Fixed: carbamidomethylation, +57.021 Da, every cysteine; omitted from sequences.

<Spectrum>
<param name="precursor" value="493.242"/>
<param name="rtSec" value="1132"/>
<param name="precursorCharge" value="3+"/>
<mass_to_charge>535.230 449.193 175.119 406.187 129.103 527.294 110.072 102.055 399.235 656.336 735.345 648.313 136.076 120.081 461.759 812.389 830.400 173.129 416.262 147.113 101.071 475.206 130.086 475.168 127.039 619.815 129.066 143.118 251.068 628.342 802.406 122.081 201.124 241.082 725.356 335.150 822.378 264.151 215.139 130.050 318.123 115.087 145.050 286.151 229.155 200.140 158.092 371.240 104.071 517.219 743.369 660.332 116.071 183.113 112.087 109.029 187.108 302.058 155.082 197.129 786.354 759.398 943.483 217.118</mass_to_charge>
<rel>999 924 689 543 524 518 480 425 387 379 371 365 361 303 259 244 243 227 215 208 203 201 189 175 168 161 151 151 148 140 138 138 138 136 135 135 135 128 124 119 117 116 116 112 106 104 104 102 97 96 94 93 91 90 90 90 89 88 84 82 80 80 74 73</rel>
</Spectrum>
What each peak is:
- Q immonium, 101.071
- E immonium, 102.055
- R-NH3 immonium, 112.087
- y1-NH3, 158.092
- SL-CO internal, 173.129
- y1, 175.119
- SL-H2O internal, 183.113
- SL internal, 201.124
- b4++, 264.151
- b2, 286.151
- y2-NH3, 318.123
- y2, 335.150
- a3, 371.240
- b3, 399.235
- y3, 406.187
- y4-H2O, 517.219
- b4, 527.294
- y4, 535.230
- a5, 628.342
- y5, 648.313
- b5, 656.336
- b6-H2O, 725.356
- y6, 735.345
- b6, 743.369
- a7, 802.406
- b7-H2O, 812.389
- y7, 822.378
- b7, 830.400
- b8, 943.483
Top hit: RELQESSLEACR
Match confidence: almost certain
Close rivals: nothing close
PTMs: only the fixed ones
Elemental formula: C58H100N20O23S
Share of listed intensity explained: 53%
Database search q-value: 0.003
Precursor neutral mass: 1476.704 Da
Peptide ends: one end was not made by the enzyme
Order not fixed by the main ion series: R1-E2

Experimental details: Sample details: material: painting ground layer (canvas). Cleaved with trypsin. Mass spectrometer Q Exactive HF, fragmentation HCD.